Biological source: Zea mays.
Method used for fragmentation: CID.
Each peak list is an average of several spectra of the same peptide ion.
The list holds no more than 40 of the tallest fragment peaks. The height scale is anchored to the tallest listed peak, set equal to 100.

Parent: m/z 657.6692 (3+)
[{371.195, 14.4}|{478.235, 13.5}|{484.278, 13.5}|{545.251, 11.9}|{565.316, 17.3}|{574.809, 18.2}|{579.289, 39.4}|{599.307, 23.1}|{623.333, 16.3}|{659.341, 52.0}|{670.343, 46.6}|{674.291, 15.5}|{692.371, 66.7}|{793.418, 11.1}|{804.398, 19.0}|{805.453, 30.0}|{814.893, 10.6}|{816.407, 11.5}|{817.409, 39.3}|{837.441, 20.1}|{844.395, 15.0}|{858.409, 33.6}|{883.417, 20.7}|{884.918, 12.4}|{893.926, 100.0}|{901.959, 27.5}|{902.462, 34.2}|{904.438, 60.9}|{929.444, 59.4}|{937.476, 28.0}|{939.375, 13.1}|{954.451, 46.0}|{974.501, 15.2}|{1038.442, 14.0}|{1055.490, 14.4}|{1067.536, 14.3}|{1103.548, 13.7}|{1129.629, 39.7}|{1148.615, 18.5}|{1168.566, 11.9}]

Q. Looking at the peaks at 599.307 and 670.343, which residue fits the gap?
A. The spacing comes out at 71.036. That corresponds to alanine (A), residue mass 71.037.

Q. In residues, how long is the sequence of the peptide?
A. Length: 19 residues.

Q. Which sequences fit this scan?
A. LAASGRPDDALSFADLHSK, 0.99

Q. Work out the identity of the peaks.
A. 893.926 y17^2, 904.438 y8, 929.444 y18^2, 670.343 y6, 954.451 b10, 817.409 y7, 858.409 y16^2, 599.307 y5, 883.417 b9, 371.195 y3, 1067.536 b11, 484.278 y4, 884.918 y17-H2O^2, 814.893 y15^2

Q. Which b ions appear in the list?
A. b9, b10 and b11.